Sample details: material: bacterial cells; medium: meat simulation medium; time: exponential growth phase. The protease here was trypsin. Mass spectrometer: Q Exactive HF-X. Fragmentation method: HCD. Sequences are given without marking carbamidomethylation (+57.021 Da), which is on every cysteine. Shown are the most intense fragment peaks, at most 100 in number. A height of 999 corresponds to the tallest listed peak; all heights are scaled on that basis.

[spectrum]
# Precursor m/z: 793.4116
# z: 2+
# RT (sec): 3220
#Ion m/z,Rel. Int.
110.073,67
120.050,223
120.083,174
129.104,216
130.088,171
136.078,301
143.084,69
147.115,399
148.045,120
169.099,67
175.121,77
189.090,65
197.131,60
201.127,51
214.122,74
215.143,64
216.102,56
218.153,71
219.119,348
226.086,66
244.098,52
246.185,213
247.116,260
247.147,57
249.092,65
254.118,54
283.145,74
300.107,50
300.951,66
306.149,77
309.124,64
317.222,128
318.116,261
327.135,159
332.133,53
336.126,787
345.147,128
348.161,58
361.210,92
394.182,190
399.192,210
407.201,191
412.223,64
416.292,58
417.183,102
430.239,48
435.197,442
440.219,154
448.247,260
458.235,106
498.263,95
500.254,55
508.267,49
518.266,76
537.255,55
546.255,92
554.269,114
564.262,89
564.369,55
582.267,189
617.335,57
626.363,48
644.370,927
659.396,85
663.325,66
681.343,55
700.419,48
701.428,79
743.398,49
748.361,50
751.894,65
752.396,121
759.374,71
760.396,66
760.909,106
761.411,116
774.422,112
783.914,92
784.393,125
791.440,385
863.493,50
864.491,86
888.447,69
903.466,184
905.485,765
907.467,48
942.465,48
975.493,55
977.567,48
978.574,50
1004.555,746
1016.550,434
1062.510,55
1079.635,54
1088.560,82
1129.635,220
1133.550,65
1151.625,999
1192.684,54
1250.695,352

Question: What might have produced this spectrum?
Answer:
- STM[Oxidation]VFVNFPVSDVK 99%

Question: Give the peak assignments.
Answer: 120.083 [imm F]; 129.104 [y_1-H2O]; 130.088 [y_1-NH3]; 147.115 [y_1]; 189.090 [b_2]; 197.131 [int(PV)]; 214.122 [int(VN)]; 219.119 [int(M[Oxidation]V-CO)]; 246.185 [y_2]; 247.116 [int(M[Oxidation]V)]; 247.147 [int(VF)]; 249.092 [int(TM[Oxidation])]; 318.116 [b_3-H2O]; 336.126 [b_3]; 348.161 [int(TM[Oxidation]V)]; 361.210 [y_3]; 394.182 [int(M[Oxidation]VF)]; 399.192 [int(PVSD)]; 407.201 [a_4]; 417.183 [b_4-H2O]; 430.239 [y_4-H2O]; 435.197 [b_4]; 448.247 [y_4]; 498.263 [int(PVSDV)]; 518.266 [b_5-CH4SO]; 554.269 [a_5]; 582.267 [b_5]; 617.335 [y_11-NH3++]; 626.363 [y_6-H2O]; 644.370 [y_6]; 663.325 [b_6-H2O]; 681.343 [b_6]; 761.411 [precursor-CH4SO++]; 791.440 [y_7]; 905.485 [y_8]; 1004.555 [y_9]; 1151.625 [y_10]; 1250.695 [y_11]
Another precursor seems to contribute: ENTLILEDSINGIR, 2+, precursor 793.93. Ions: 175.121 [y_1]; 244.098 [b_2]; 345.147 [b_3]; 659.396 [y_6]; 774.422 [y_7]; 903.466 [y_8]; 1016.550 [y_9]; 1129.635 [y_10]